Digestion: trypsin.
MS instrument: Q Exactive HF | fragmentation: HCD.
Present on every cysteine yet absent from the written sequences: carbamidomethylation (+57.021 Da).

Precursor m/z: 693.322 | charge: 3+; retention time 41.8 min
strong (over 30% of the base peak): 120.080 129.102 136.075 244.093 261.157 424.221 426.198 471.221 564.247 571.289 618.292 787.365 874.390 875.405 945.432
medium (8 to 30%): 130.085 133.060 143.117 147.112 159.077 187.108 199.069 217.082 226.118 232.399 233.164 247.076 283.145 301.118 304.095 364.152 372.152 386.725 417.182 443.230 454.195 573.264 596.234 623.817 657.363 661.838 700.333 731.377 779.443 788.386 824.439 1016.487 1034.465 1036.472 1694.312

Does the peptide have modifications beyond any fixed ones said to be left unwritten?
No modifications to list.

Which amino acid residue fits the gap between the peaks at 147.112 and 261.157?
Measured gap 114.045 versus residue mass 114.043: a match to asparagine (N).

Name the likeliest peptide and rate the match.
AGENVFLGMDVASSEFYNK, probability 99%

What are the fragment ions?
mz,ion
147.112,y1
261.157,y2
424.221,y3
571.289,y4
700.333,y5
787.365,y6
874.390,y7
945.432,y8
372.152,b4
471.221,b5
618.292,b6
731.377,b7
788.386,b8
1034.465,b10
129.102,y1-H2O
130.085,y1-NH3
454.195,b5-NH3
443.230,a5
159.077,int(AS)
217.082,int(SE)
244.093,int(EN)
247.076,int(MD)
301.118,int(GEN)
304.095,int(GMD)
364.152,int(SEF)
417.182,int(LGMD)
120.080,imm(F)
136.075,imm(Y)

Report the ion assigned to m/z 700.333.
At m/z 700.333: y5, corresponding to the last 5 residues (EFYNK), charge 1+.